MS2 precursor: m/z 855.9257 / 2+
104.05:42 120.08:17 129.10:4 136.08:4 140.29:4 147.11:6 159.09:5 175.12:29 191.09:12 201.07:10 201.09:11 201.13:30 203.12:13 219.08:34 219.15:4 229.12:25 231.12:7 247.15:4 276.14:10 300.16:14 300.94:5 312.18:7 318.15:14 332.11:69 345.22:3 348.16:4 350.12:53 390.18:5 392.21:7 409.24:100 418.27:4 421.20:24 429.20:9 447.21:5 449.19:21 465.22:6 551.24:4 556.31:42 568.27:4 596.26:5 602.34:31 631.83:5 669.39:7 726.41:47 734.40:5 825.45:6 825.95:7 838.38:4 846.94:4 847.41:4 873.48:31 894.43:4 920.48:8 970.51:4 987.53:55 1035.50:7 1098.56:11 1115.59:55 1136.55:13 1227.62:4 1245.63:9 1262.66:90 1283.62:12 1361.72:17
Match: MSMVFQNFGLFPHR
Certainty: near certain
PTMs: none | Share of listed intensity explained: 78% | Bond coverage: 12 of 13 | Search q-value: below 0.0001 | Neutral mass: 1709.837 Da | Stretches of unproven order: M1-S2
Fragment matches:
imm M 104.05
imm F 120.08
y1 175.12
a2 191.09
b2-H2O 201.07
int MV-CO 203.12
b2 219.08
int VF-CO 219.15
int MV 231.12
int VF 247.15
int FQ 276.14
y2 312.18
int SMV 318.15
b3-H2O 332.11
b3 350.12
int FQN 390.18
y3-NH3 392.21
y3 409.24
a4 421.20
b4 449.19
int SMVF 465.22
y4 556.31
a5 568.27
b5 596.26
y10^2+ 631.83
y5 669.39
y6 726.41
p-NH3^2+ 847.41
y7 873.48
y8-NH3 970.51
y8 987.53
y9-NH3 1098.56
y9 1115.59
y10-NH3 1245.63
y10 1262.66
y11 1361.72

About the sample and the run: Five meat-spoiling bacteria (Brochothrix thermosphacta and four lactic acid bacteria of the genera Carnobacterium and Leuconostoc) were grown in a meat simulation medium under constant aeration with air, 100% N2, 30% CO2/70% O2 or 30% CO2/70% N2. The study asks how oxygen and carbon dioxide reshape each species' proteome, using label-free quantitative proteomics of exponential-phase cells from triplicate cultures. Sample conditions: material: bacterial cells; medium: meat simulation medium; time: exponential growth phase. The digest was prepared with trypsin. The spectra come from Q Exactive HF-X, and fragmentation was by HCD.